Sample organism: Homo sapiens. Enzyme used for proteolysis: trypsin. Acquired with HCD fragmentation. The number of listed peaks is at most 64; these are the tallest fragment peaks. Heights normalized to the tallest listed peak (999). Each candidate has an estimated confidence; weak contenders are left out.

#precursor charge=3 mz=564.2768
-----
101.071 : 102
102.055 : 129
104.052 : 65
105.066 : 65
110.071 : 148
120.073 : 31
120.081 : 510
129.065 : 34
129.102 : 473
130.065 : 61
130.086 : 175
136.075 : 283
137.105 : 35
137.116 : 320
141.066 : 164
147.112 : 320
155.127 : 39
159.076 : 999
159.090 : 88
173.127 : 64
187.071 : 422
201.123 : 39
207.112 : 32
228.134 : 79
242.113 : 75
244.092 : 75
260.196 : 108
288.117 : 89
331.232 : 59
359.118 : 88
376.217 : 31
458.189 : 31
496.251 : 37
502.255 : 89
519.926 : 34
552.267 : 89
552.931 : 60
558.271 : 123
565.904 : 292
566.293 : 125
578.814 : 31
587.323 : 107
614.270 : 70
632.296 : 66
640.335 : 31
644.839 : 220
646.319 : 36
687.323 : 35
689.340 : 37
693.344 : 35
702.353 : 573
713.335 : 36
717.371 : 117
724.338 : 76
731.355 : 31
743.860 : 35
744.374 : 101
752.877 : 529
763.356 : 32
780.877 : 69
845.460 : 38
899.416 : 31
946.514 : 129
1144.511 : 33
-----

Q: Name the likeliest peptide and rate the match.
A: DATN(+0.98)DQVTKDAAEAIK (prob. 99%)

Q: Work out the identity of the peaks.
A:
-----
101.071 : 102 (imm. Q)
102.055 : 129 (imm. E)
104.052 : 65 (unknown)
105.066 : 65 (unknown)
110.071 : 148 (unknown)
120.073 : 31 (unknown)
120.081 : 510 (unknown)
129.065 : 34 (unknown)
129.102 : 473 (y1-H2O)
130.065 : 61 (unknown)
130.086 : 175 (y1-NH3)
136.075 : 283 (unknown)
137.105 : 35 (unknown)
137.116 : 320 (unknown)
141.066 : 164 (unknown)
147.112 : 320 (y1)
155.127 : 39 (unknown)
159.076 : 999 (a2)
159.090 : 88 (unknown)
173.127 : 64 (int VT-CO)
187.071 : 422 (b2)
201.123 : 39 (int VT)
207.112 : 32 (unknown)
228.134 : 79 (int QV)
242.113 : 75 (unknown)
244.092 : 75 (int DQ)
260.196 : 108 (y2)
288.117 : 89 (b3)
331.232 : 59 (y3)
359.118 : 88 (int N(+0.98)DQ)
376.217 : 31 (unknown)
458.189 : 31 (int N(+0.98)DQV)
496.251 : 37 (unknown)
502.255 : 89 (y14³⁺)
519.926 : 34 (unknown)
552.267 : 89 (unknown)
552.931 : 60 (unknown)
558.271 : 123 (p-H2O³⁺)
565.904 : 292 (unknown)
566.293 : 125 (unknown)
578.814 : 31 (y11-NH3²⁺)
587.323 : 107 (y11²⁺)
614.270 : 70 (unknown)
632.296 : 66 (unknown)
640.335 : 31 (unknown)
644.839 : 220 (y12²⁺)
646.319 : 36 (unknown)
687.323 : 35 (unknown)
689.340 : 37 (unknown)
693.344 : 35 (y13-H2O²⁺)
702.353 : 573 (y13²⁺)
713.335 : 36 (unknown)
717.371 : 117 (y7)
724.338 : 76 (unknown)
731.355 : 31 (unknown)
743.860 : 35 (y14-H2O²⁺)
744.374 : 101 (unknown)
752.877 : 529 (y14²⁺)
763.356 : 32 (unknown)
780.877 : 69 (unknown)
845.460 : 38 (y8)
899.416 : 31 (unknown)
946.514 : 129 (y9)
1144.511 : 33 (unknown)
-----